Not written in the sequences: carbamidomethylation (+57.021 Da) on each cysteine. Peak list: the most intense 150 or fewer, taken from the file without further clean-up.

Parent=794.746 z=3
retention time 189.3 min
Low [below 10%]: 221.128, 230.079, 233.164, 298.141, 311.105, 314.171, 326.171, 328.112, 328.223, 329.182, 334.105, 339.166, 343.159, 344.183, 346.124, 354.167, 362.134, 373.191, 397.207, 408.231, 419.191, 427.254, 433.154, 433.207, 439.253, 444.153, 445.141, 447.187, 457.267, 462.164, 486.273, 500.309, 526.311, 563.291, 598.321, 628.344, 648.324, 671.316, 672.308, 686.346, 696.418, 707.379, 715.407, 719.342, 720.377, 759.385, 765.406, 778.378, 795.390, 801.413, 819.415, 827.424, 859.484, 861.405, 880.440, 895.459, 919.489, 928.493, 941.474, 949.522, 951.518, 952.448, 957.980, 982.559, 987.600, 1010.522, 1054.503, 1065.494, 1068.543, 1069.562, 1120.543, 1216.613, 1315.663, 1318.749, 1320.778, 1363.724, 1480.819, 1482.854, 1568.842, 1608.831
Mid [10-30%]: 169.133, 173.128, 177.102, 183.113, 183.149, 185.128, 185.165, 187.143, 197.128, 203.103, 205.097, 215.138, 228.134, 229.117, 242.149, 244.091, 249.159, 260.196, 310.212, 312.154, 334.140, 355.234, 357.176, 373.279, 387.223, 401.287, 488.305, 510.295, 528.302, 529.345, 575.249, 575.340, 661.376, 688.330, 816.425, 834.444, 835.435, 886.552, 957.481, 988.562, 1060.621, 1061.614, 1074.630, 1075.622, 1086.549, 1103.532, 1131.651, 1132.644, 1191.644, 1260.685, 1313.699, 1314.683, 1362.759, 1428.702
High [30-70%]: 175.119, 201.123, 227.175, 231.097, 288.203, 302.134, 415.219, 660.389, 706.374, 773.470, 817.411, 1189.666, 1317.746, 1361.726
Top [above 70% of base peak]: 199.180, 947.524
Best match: LDQLSEESYKDSTLIMQLLR
Probability: 0.99
Modifications: none | Monoisotopic mass: 2381.2148 Da | Matched intensity: 23% | Backbone bonds with an ion: 14 of 19 | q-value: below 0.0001 | Neutral mass: 2381.216 Da | Residues the ladder does not order: L1-D2, L4-S8
Peak identities: y1 175.119 | a2 201.123 | b2 229.117 | y2 288.203 | int SEE-H2O 328.112 | a3 329.182 | b3-H2O 339.166 | int SEE 346.124 | int QLL 355.234 | b3 357.176 | int IMQ 373.191 | y3 401.287 | int SEES 433.154 | int LIMQ 486.273 | y4 529.345 | y5 660.389 | y6 773.470 | y7 886.552 | y8 987.600 | y18-H2O²⁺ 1068.543 | y9 1074.630 | y10 1189.666 | y11 1317.746 | y11 iso1 1318.749 | y12 1480.819
Likely interfering peptide: LITEAIIQMSDILK [z=2] - b2 227.175 | y2 260.196 | b3 328.223 | y3 373.279 | b4 457.267 | y4 488.305 | b5 528.302 | y5 575.340 | y6 706.374 | y8 947.524 | y11 1260.685 | y12 1361.726

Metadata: The material is from Schistosoma mansoni. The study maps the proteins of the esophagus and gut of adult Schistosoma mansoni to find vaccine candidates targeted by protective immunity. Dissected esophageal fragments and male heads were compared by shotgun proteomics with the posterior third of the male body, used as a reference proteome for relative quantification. Recorded for this sample: material: male posterior third (back end); time: adult, 45 days after mouse infection; sex: male. The protease here was trypsin.